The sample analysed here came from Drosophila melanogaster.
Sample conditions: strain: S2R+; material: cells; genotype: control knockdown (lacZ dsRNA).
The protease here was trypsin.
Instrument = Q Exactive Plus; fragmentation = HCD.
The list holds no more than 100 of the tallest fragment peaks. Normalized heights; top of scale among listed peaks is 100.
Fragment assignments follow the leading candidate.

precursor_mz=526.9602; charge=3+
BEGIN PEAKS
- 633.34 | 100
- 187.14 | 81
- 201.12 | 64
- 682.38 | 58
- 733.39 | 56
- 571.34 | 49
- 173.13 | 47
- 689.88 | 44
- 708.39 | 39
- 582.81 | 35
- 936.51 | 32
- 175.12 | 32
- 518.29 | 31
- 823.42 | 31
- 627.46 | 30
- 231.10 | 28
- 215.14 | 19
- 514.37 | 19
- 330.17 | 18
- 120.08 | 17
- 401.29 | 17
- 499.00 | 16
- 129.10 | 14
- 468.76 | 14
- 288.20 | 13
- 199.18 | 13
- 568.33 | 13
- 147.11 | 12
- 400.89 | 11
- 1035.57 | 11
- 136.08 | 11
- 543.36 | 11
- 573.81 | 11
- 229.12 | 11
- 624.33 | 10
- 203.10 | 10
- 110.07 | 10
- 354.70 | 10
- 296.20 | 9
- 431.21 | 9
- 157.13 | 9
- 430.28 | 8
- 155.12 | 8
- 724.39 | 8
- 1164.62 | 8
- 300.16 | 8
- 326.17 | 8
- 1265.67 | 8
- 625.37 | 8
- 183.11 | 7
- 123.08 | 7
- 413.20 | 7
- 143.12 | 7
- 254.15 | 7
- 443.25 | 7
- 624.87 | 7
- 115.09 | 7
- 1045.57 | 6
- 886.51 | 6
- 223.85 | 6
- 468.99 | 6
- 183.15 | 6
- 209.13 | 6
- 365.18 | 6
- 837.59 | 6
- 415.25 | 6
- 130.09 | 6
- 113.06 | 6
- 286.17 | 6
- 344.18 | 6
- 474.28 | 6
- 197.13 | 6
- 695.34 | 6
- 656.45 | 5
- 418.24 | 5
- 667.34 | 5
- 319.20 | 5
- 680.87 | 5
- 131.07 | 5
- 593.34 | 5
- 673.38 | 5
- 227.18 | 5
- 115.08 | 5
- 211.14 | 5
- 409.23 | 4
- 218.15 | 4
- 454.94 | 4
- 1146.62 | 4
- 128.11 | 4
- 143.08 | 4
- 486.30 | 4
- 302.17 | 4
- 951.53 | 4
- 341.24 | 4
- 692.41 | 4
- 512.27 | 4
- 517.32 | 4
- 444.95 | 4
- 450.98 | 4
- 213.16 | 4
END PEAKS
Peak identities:
175.12	y_1
288.20	y_2
474.28	y_3
571.34	y_4
286.17	y_4 2+
708.39	y_5
354.70	y_5 2+
823.42	y_6
936.51	y_7
468.76	y_7 2+
1035.57	y_8
518.29	y_8 2+
1164.62	y_9
582.81	y_9 2+
1265.67	y_10
633.34	y_10 2+
689.88	y_11 2+
733.39	y_12 2+
201.12	b_2
415.25	b_4
573.81	y_9-H2O 2+
624.33	y_10-H2O 2+
680.87	y_11-H2O 2+
724.39	y_12-H2O 2+
183.11	b_2-H2O
296.20	b_3-H2O
173.13	a_2
187.14	int. IT-CO
197.13	int. IT-H2O
203.10	int. TE-CO
213.16	int. VL
215.14	int. IT
229.12	int. EV
231.10	int. TE
302.17	int. SIT
326.17	int. ITE-H2O
330.17	int. TEV
344.18	int. ITE
431.21	int. SITE
443.25	int. ITEV
110.07	immonium H
ID: LSITEVLDHPWIR
Confidence in the match: 0.99
Mods: none; Chemical formula: C73H115N19O20; Monoisotopic mass: 1577.8566 Da; Precursor error: +1.4 ppm; Share of listed intensity explained: 65%; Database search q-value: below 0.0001; From protein: Peripheral plasma membrane protein CASK (CASK, Q24210); Position in protein: 267-279; Taxon: Drosophila melanogaster; Stretches of unproven order: none